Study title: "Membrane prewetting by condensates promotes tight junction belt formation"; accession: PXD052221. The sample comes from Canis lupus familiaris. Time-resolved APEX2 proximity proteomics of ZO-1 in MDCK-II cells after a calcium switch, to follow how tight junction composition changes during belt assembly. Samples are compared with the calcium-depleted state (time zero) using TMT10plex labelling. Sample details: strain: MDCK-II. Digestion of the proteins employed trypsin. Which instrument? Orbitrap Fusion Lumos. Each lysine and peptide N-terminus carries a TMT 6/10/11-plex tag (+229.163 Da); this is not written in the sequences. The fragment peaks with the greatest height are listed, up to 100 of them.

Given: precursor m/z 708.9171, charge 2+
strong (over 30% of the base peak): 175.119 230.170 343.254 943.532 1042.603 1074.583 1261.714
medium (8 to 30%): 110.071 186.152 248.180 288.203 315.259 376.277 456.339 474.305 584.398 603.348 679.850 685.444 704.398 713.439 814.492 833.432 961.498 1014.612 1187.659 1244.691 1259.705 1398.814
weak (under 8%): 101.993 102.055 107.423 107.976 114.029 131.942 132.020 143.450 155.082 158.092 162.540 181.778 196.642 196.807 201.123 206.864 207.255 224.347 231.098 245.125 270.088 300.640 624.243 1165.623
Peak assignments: [(102.055, "immonium E"), (158.092, "y1-NH3"), (175.119, "y1"), (201.123, "internal IS"), (230.170, "tag ion"), (231.098, "internal ET"), (245.125, "y2-NH3"), (315.259, "a1"), (343.254, "b1"), (456.339, "b2"), (474.305, "y4"), (584.398, "b3"), (603.348, "y5"), (685.444, "a4"), (704.398, "y6"), (713.439, "b4"), (814.492, "b5"), (833.432, "y7"), (943.532, "b6"), (961.498, "y8"), (1014.612, "a7"), (1042.603, "b7"), (1074.583, "y9")]
What it could be:
1) LIQETEVISR (0.99)
Molecular formula: C59[13C]4H110N15[15N]O20
Calculated monoisotopic mass: 1415.8187 Da
Error: +0.7 ppm
Matched intensity: 65%
Protein match: Vezatin (VEZT, A0A8C0RY26)
Residues: 224-233
Taxon: Canis lupus
Order not fixed by the main ion series: I8-S9